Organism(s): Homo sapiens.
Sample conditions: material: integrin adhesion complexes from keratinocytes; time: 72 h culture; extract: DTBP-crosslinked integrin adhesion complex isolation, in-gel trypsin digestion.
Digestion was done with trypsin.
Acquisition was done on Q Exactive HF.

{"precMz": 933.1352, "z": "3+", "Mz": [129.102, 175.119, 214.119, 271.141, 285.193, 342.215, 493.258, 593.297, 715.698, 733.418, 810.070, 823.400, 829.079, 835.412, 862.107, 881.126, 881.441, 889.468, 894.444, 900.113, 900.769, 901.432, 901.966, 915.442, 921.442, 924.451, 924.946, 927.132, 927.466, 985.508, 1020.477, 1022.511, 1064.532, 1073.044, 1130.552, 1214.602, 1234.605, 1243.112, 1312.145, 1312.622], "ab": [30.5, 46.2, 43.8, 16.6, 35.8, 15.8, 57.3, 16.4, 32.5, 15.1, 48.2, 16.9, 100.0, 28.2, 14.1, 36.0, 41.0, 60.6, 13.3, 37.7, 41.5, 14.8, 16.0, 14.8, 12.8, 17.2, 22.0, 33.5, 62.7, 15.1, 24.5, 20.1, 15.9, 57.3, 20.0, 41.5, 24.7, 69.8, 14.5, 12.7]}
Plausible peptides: {"VGGVGPADTHEPLRPEAEPGELERER": "90%"}
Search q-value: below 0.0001
Protein: Myosin phosphatase Rho-interacting protein (MPRIP, Q6WCQ1)
Species: Homo sapiens
What each peak is: 129.102 is a2, 175.119 is y1, 214.119 is b3, 271.141 is internal GGVG, 493.258 is y8(2+), 593.297 is y10(2+), 889.468 is y15(2+), 900.113 is y25(3+), 927.132 is precursor-H2O(3+), 927.466 is precursor-NH3(3+), 985.508 is y8, 1020.477 is b11, 1022.511 is y17(2+), 1064.532 is y18-NH3(2+), 1073.044 is y18(2+), 1130.552 is y19(2+), 1214.602 is y21(2+), 1234.605 is y22-NH3(2+), 1243.112 is y22(2+), 1312.145 is b25(2+)